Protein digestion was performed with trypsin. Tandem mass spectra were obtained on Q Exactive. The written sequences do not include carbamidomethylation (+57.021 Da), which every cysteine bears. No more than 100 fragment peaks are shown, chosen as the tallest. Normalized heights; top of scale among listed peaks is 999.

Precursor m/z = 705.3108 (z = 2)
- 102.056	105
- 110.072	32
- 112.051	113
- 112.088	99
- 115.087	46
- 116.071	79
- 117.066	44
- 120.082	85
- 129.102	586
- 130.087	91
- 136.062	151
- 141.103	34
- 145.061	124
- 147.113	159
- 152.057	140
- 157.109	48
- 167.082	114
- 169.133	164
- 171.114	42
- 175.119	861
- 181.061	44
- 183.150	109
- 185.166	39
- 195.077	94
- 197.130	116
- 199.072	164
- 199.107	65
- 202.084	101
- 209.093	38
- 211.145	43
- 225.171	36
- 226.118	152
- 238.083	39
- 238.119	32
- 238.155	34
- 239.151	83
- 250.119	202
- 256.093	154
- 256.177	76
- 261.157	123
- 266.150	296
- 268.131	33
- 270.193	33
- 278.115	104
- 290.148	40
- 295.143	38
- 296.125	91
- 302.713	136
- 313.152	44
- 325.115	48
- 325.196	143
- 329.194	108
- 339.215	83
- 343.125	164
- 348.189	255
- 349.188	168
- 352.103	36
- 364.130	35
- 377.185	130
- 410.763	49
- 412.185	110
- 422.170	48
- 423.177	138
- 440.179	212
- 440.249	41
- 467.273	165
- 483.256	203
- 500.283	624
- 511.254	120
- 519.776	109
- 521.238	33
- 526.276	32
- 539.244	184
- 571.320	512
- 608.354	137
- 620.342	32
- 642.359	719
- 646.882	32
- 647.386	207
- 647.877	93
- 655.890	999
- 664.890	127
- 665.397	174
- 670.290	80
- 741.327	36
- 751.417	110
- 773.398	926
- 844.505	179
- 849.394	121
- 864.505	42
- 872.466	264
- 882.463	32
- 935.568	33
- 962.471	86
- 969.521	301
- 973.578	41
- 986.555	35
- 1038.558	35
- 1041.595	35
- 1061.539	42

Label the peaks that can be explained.
175.119 -> y1 +R, 290.148 -> y2 +D, 500.283 -> y4 +PL, 571.320 -> y5 +A, 642.359 -> y6 +A, 773.398 -> y7 +M, 872.466 -> y8 +V, 969.521 -> y9 +P, 145.061 -> b2 +SG, 157.109 -> y1-18, 483.256 -> y4-17, 519.776 -> y10-98^2+, 256.093 -> b3-18, 343.125 -> b4-98, 440.179 -> b5-98, 539.244 -> b6-98, 670.290 -> b7-98, 741.327 -> b8-98, 117.066 -> a2, 364.130 -> internal S[Phospho]PV, 102.056 -> immonium E, 112.088 -> immonium R-17

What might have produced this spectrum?
SGES[Phospho]PVMAAPLDR, probability 99%